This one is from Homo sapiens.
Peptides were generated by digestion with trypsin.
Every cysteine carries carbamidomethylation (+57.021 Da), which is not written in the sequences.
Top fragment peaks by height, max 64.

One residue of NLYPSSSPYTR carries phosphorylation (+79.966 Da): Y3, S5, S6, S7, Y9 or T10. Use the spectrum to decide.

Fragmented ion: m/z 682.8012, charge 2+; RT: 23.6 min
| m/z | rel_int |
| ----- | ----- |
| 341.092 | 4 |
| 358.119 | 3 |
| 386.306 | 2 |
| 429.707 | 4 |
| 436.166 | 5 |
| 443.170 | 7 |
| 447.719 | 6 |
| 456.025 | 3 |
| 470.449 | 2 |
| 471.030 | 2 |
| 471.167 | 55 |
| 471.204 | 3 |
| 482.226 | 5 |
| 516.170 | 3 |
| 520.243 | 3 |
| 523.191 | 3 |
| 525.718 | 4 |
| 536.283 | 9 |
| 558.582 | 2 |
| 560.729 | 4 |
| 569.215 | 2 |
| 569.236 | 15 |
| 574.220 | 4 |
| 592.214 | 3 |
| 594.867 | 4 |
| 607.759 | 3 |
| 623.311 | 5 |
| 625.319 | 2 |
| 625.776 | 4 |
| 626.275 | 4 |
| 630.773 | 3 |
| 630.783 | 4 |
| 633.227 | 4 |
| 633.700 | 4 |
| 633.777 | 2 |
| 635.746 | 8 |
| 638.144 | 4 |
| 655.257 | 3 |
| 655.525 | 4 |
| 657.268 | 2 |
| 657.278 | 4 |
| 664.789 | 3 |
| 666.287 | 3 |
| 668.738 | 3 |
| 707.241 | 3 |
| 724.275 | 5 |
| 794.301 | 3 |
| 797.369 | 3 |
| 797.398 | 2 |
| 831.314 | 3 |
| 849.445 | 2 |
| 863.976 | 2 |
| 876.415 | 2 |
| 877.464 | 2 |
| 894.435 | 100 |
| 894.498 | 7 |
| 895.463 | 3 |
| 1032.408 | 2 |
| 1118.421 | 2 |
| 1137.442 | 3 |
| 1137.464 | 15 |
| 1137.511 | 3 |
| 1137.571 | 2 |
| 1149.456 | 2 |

Placement on Y3 fits y8^2 at 447.719, b3 at 471.167 and y8 at 894.435; placement on S5 does not. ion(s): y8^2 at 447.719, b3 at 471.167 and y8 at 894.435 | fits: Y3 | does not fit: S6. On the basis of y8^2 at 447.719, b3 at 471.167 and y8 at 894.435, the site that fits is Y3, not S7. It is on Y3, making the peptide NLY[Phospho]PSSSPYTR.

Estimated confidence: 99%
Ions assigned:
| m/z | ion |
|---|---|
| 536.283 | y4 |
| 623.311 | y5 +S |
| 797.369 | y7 +SS |
| 894.435 | y8 +P |
| 447.719 | y8^2 |
| 1137.464 | y9 +Y[Phospho] |
| 569.236 | y9^2 |
| 625.776 | y10^2 +L |
| 471.167 | b3 +NLY[Phospho] |
| 655.257 | b5 +PS |
| 876.415 | y8-18 |
| 560.729 | y9-17^2 |
| 724.275 | b6-18 |
| 443.170 | a3 |
| 341.092 | internal-Y[Phospho]P |
| 626.275 | y10^2 13C |